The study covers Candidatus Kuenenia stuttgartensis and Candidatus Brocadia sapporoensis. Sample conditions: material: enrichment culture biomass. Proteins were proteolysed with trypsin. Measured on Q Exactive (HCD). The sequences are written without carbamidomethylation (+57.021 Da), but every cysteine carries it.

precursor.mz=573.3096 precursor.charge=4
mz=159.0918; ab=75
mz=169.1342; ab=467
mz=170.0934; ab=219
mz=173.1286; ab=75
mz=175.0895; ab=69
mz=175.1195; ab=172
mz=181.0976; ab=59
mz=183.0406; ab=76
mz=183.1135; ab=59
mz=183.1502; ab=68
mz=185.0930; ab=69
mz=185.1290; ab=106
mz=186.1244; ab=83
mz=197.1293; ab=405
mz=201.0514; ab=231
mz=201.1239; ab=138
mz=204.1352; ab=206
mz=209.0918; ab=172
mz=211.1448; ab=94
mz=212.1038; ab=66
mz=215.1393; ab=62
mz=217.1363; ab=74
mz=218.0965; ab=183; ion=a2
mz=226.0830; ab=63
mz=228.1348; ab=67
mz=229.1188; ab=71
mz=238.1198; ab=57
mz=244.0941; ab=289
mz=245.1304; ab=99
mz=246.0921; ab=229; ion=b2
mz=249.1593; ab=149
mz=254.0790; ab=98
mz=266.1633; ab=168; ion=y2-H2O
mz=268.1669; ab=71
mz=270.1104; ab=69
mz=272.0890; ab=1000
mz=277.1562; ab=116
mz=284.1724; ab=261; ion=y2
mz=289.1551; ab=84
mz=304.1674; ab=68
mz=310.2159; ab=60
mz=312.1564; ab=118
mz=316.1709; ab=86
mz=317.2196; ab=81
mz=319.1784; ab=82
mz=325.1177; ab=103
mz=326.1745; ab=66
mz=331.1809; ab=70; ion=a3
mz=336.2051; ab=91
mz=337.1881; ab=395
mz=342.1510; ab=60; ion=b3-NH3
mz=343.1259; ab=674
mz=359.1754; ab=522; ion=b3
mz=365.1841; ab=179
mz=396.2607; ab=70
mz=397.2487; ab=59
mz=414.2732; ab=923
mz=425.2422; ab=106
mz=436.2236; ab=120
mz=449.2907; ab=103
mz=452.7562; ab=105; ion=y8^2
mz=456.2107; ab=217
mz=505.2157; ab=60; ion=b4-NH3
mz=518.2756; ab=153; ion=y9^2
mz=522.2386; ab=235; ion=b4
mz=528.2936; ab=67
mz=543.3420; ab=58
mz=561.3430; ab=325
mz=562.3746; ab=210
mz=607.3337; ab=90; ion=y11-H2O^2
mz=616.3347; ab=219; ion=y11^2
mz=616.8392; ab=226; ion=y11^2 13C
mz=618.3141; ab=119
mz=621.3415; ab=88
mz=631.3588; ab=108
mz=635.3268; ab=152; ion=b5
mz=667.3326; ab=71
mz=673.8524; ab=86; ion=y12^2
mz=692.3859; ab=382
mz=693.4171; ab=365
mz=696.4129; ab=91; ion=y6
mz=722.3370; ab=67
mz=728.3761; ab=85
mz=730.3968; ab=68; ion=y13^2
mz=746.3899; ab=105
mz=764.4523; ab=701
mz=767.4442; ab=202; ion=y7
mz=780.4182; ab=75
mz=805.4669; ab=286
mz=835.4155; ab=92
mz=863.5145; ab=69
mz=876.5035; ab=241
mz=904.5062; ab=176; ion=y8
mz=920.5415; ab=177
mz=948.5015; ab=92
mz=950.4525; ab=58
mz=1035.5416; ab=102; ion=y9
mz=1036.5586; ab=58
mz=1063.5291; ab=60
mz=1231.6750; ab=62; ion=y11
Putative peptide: NMLYLPVIDPVMHAGELIHK
Confidence: very strong
Modified residues: none | Chemical formula: C105H168N26O27S2 | Monoisotopic mass: 2289.2014 Da | Precursor mass error: +3.5 ppm | Bonds covered: 12 of 19 | Observed mass: 2289.209 Da | Residues the ladder does not order: N1-M2, P6-V7, P10-V11, G15-I18, H19-K20